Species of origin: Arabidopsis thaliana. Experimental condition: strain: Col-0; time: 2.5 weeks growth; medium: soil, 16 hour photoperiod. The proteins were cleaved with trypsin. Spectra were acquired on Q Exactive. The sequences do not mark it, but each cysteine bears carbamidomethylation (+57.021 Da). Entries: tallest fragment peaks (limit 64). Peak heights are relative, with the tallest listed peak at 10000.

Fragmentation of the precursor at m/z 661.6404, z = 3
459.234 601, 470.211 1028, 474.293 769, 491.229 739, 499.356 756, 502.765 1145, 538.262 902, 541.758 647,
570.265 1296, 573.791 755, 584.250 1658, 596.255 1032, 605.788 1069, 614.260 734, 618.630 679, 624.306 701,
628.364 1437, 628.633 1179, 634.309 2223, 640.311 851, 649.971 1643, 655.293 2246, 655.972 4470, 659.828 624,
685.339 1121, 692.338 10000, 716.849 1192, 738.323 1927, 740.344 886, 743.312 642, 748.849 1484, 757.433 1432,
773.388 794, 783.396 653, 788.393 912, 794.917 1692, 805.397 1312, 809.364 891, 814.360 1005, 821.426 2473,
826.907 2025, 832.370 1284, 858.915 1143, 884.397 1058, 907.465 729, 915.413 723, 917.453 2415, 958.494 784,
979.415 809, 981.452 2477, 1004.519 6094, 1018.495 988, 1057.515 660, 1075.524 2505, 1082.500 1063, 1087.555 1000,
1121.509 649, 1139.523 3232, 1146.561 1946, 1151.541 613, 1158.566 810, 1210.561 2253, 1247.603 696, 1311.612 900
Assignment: EHSM(+15.99)IFAM(+15.99)PSKPGEFSR
Certainty: good
Theoretical neutral mass: 1981.9026 Da
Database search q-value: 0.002
Observed mass: 1981.899 Da
Residues whose order the peaks leave open: S3-I5, F6-A7, S10-K11, P12-G13, E14-R17
Fragment annotation: 502.77 (y9^2), 538.26 (y4), 596.26 (b5-H2O), 614.26 (b5), 618.63 (y16^3), 640.31 (prec-CH4SO^3), 655.97 (prec-NH3^3), 685.34 (y12^2), 692.34 (y6), 743.31 (b6-H2O), 814.36 (b7-H2O), 826.91 (y15-CH4SO^2), 832.37 (b7), 858.92 (y15^2), 907.47 (y8), 979.42 (b8), 1004.52 (y9), 1087.56 (y10-CH4SO), 1151.54 (y10)